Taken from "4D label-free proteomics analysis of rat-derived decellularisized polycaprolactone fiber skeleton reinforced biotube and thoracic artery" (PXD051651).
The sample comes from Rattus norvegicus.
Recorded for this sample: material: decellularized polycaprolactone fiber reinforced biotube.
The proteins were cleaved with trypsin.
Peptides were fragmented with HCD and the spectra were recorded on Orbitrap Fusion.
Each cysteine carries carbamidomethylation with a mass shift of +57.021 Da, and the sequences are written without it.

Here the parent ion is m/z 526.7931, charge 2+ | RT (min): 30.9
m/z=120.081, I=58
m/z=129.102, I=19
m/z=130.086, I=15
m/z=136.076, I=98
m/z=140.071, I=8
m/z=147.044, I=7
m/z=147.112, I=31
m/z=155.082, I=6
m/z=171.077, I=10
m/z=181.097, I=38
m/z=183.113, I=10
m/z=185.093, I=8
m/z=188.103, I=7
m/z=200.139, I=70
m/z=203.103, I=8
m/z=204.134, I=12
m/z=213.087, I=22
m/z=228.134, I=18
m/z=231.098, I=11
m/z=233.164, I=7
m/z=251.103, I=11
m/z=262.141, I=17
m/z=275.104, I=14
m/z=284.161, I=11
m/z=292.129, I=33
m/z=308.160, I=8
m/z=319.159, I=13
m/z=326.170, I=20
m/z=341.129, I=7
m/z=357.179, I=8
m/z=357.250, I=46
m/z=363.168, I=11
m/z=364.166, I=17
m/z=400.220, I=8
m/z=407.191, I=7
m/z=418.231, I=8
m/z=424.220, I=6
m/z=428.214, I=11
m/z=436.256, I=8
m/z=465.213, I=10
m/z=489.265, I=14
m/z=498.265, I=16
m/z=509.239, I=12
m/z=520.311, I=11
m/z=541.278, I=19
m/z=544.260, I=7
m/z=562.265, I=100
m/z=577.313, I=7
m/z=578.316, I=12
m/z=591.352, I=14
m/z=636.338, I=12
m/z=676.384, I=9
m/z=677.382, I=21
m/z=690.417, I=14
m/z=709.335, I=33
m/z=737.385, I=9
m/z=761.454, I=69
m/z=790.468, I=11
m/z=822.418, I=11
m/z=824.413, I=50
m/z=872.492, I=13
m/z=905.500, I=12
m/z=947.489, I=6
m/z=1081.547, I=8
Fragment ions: 147.11 [y1], 357.25 [y3], 520.31 [y4], 591.35 [y5], 690.42 [y6], 761.45 [y7], 292.13 [b2], 363.17 [b3], 129.10 [y1-18], 130.09 [y1-17], 872.49 [y8-17], 275.10 [b2-17], 136.08 [immonium Y]
Best hit: YQAVAYPIK
Reliability: 99%
Precursor mass error: +1.3 ppm; Intensity explained: 32%; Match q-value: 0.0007; Protein: Platelet-activating factor receptor (Ptafr, P46002); Residues: 116-124; Measured neutral mass: 1051.572 Da
Apparently also in the isolation window: ETLFPTCGK (2+), giving 204.13 [y2], 231.10 [b2], 364.17 [y3], 465.21 [y4], 562.27 [y5], 709.34 [y6], 822.42 [y7]